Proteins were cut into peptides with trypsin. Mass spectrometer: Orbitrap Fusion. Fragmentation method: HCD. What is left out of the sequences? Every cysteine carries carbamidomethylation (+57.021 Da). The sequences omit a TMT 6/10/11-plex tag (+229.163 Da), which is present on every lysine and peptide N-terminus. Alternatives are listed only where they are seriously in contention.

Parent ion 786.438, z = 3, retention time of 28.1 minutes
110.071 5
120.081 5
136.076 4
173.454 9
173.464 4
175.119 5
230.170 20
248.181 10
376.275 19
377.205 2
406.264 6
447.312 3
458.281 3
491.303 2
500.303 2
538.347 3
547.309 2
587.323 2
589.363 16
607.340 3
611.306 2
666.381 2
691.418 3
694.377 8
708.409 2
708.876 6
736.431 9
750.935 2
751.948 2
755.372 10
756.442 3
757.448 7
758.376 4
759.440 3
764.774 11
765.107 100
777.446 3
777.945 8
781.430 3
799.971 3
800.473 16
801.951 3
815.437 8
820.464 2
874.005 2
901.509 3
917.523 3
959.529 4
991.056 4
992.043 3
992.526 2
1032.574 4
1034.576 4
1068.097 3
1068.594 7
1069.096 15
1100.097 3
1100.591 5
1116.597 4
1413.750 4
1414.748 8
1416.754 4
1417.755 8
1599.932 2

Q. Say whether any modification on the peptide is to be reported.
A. Yes. What should be reported: oxidation on M1.

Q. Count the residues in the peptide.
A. Length: 14 residues.

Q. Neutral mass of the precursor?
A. 2356.292 Da, i.e. (m/z − 1.00728) × 3.

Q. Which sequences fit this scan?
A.
1. M[+15.9949]FSFPPIDKETVDK, 0.99

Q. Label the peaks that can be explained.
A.
y1	376.275
y2	491.303
y4	691.418
y5	820.464
y6^2	589.363
y9^2	751.948
y10	1599.932
y10^2	800.473
y11^2	874.005
y12^2	917.523
y13^2	991.056
b1	377.205
b3	611.306
b4	758.376
b3-64	547.309
b4-64	694.377
b8-64	1116.597
precursor-64^3	765.107
F immonium	120.081
intact tag	230.170